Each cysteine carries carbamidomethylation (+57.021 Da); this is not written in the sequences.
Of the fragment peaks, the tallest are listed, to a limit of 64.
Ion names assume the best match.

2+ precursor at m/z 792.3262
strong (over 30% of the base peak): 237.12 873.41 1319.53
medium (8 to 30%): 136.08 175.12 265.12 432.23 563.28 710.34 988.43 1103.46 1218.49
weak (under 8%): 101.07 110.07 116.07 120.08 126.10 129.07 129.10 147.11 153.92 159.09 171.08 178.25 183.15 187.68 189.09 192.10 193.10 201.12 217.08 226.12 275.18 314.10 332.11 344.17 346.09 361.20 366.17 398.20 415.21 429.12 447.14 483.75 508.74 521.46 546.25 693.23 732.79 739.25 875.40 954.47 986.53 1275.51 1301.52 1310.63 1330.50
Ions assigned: 175.12: y1+, 361.20: y2+, 432.23: y3+, 563.28: y4+, 710.34: y5+, 873.41: y6+, 988.43: y7+, 1103.46: y8+, 1218.49: y9+, 1319.53: y10+, 265.12: b2+, 366.17: b3+, 344.17: y2-NH3+, 415.21: y3-NH3+, 546.25: y4-NH3+, 1301.52: y10-H2O+, 732.79: y11-H2O++, 693.23: b6-H2O+, 237.12: a2+, 189.09: internal TD-CO, 217.08: internal TD, 314.10: internal TDD-H2O, 332.11: internal TDD, 346.09: internal DDD, 447.14: internal TDDD, 120.08: Imm-F, 136.08: Imm-Y, 159.09: Imm-W
Suggested sequence: TYTDDDYFMAWR [near certain, 99%]
PTMs: none | Mass error: -1.3 ppm | Cleavages seen: 10 of 11 | Source protein: Lipoyl synthase (lipA, A0A2M8TQ23) | Protein positions: 28-39 | Organism: Prevotella intermedia | Precursor neutral mass: 1582.638 Da | Order not shown by the fragments: T1-Y2

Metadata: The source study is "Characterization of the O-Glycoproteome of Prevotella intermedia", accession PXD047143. Species: Prevotella intermedia ATCC 25611 = DSM 20706. Experimental condition: strain: ATCC 25611. Proteins were proteolysed with trypsin. What were the spectra measured on? Orbitrap Fusion Lumos.